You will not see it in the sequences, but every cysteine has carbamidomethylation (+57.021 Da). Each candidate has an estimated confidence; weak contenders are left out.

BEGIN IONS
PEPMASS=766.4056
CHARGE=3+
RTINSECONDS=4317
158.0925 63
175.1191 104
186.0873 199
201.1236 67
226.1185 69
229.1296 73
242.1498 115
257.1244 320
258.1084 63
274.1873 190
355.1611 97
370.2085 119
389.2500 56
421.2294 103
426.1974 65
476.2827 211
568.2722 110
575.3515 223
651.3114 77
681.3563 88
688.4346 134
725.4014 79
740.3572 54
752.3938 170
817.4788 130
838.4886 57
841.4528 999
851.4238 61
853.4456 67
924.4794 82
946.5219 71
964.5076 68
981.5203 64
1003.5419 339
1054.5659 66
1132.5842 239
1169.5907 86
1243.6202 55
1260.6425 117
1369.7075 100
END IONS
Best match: ATPQEAAALALQEGEEIVSLTR
Assignment confidence: 0.99
PTMs: none; Molecular formula: C98H165N27O36; Theoretical neutral mass: 2296.1911 Da; Mass error: +1.7 ppm; Bonds covered: 13 of 21; Source protein: GntR family transcriptional regulator (H16_A0310, Q0KEW0); Protein positions: 118-139; Organism: Cupriavidus necator; Residues whose order the peaks leave open: A1-A8, L20-T21
What each peak is:
175.1191 y1
389.2500 y3
476.2827 y4
575.3515 y5
688.4346 y6
817.4788 y7
946.5219 y8
1003.5419 y9
1132.5842 y10
1260.6425 y11
740.3572 b8
853.4456 b9
924.4794 b10
158.0925 y1-NH3
1243.6202 y11-NH3
841.4528 y16-H2O++
651.3114 b7-H2O
242.1498 a3
201.1236 internal-SL
226.1185 internal-PQ
258.1084 internal-QE
355.1611 internal-PQE
426.1974 internal-PQEA
568.2722 internal-PQEAAA
Likely co-fragmented peptide: NAALPILCAGLLTADTVSLDNVPNLQDVR, 4+, precursor 766.66. Ions: b2 186.0873, b3 257.1244, y2 274.1873, b4 370.2085, b10 981.5203, y9 1054.5659, y10 1169.5907, y12 1369.7075

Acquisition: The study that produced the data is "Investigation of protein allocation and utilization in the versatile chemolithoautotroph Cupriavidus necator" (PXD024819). Organism(s): Cupriavidus necator H16. Recorded for this sample: strain: H16 (DSM 428); genome: GCA_000009285.2; material: whole cells; setting: chemostat steady state; medium: minimal medium, ammonium limitation (fructose carbon source); dilution rate: 0.25 per hour. The digest was prepared with trypsin. Instrument = Q Exactive HF; fragmentation = HCD.